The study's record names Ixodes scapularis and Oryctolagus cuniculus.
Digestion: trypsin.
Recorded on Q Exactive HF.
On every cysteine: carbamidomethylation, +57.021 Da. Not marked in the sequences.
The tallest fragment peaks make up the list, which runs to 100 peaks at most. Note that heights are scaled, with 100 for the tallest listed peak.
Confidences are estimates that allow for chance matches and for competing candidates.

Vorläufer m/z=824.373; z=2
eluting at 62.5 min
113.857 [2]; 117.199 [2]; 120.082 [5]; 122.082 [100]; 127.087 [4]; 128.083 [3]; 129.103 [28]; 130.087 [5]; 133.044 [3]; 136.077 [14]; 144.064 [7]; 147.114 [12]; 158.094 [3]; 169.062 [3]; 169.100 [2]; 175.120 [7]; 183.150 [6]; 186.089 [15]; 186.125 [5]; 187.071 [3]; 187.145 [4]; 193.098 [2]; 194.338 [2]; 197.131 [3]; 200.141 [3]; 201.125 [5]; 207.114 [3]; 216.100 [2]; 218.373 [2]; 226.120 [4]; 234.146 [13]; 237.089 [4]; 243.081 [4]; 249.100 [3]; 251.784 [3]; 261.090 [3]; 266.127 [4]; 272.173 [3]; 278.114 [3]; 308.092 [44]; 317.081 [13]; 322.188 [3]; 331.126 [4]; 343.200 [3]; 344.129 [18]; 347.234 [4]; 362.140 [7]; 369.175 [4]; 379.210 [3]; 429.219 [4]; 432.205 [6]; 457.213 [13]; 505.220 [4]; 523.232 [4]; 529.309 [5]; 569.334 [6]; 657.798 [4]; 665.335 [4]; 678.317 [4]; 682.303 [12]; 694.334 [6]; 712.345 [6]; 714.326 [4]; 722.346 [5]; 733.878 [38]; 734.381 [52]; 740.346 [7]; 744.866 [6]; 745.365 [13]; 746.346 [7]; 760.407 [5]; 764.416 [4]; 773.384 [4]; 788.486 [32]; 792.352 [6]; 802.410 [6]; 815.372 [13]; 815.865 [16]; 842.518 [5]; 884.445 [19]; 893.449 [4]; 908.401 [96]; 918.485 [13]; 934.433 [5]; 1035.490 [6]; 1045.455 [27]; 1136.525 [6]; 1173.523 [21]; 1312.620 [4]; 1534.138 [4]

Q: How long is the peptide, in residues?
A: It has 13 residues.

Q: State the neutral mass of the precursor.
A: The calculation (m/z − 1.00728) × 2 returns 1646.731 Da.

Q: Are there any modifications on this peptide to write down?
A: No, none to report.

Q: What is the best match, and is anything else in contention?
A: EMTIQHPESCYRP - 0.99

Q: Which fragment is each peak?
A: {"272.17": "y2 +RP", "682.30": "y5 +SCY", "908.40": "y7 +PE", "1045.46": "y8 +H", "523.23": "y8 2+", "1173.52": "y9 +Q", "694.33": "y11 2+ +TI", "261.09": "b2 +EM", "362.14": "b3 +T", "740.35": "b6 +IQH", "243.08": "b2-H2O", "344.13": "b3-H2O", "457.21": "b4-H2O", "722.35": "b6-H2O", "712.35": "a6", "815.37": "precursor-H2O 2+", "815.87": "precursor-NH3 2+", "343.20": "internal-TIQ", "379.21": "internal-IQH", "133.04": "imm(C(cam))", "136.08": "imm(Y)"}